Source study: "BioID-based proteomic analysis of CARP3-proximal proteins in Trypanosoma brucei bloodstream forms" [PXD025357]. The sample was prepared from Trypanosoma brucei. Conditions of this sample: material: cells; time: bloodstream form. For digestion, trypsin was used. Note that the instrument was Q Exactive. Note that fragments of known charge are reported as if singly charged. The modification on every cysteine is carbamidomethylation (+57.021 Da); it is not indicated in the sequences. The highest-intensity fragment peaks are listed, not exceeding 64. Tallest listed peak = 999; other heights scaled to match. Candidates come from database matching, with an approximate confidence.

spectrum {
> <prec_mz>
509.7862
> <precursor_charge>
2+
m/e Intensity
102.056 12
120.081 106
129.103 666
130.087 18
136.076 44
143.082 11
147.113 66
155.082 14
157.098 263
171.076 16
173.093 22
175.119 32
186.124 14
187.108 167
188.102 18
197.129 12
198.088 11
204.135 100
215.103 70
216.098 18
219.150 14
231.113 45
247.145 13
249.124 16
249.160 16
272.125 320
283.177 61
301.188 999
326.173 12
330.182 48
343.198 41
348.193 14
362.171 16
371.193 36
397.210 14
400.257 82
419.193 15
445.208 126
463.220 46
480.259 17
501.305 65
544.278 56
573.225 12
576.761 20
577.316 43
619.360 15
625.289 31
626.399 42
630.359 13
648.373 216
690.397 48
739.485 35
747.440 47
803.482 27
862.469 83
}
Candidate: GVDVFTVPGK, highly likely
PTMs: none
Molecular formula: C47H75N11O14
Calculated monoisotopic mass: 1017.5495 Da
Error: +8.2 ppm
Matched intensity: 84%
Bonds covered: 8 of 9
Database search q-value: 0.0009
Protein match: Bifunctional ligase/repressor BirA (birA, P06709)
Protein's organism: Escherichia coli
Termini: one end was not made by the enzyme
Residues the ladder does not order: G1-V2
Peaks accounted for:
120.081  Imm-F
129.103  a2
130.087  y1-NH3
147.113  y1
155.082  int(PG)
157.098  b2
186.124  y2-H2O
187.108  y2-NH3
197.129  int(VP)
204.135  y2
215.103  int(VD)
219.150  int(VF-CO)
231.113  int(FT-H2O)
247.145  int(VF)
249.124  int(FT)
272.125  b3
283.177  y3-H2O
301.188  y3
330.182  int(VFT-H2O)
343.198  a4
348.193  int(VFT)
362.171  int(DVF)
371.193  b4
400.257  y4
463.220  int(DVFT)
501.305  y5
630.359  y6-H2O
648.373  y6
747.440  y7
862.469  y8